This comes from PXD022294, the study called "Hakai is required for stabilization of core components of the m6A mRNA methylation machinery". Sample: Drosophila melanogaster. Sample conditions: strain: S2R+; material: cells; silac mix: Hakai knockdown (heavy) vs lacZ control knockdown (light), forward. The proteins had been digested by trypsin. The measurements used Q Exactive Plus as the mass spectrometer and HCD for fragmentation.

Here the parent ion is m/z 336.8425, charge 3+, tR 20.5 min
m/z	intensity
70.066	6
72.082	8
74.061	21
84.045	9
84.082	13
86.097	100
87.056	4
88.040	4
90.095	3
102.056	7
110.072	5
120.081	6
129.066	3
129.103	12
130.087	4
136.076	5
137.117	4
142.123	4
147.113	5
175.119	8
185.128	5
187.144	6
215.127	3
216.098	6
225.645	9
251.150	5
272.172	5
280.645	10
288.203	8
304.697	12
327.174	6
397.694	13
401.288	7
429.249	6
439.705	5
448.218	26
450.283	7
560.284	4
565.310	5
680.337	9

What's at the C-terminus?
It is lysine (K).

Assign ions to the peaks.
147.11: y1 +K
74.06: y1++
450.28: y3 +FR
225.65: y3++
565.31: y4 +D
680.34: y5 +D
397.69: y6++ +N
448.22: y7++ +T
129.10: y1-H2O
130.09: y1-NH3
439.71: y7-NH3++
187.14: a2
216.10: internal TN
84.08: Imm-K-NH3
86.10: Imm-L/I
87.06: Imm-N
88.04: Imm-D
120.08: Imm-F

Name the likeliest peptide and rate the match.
{"LTNDDFRK": 0.99}

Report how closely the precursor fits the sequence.
A theoretical m/z of 336.8418 puts the error at +2.0 ppm.

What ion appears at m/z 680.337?
m/z 680.337 is y5: the last 5 residues (DDFRK), charge 1+.

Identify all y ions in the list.
y1, y3, y4, y5, y6 and y7.

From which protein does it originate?
Beag (beag, Q9VHH8), residues 14 to 21.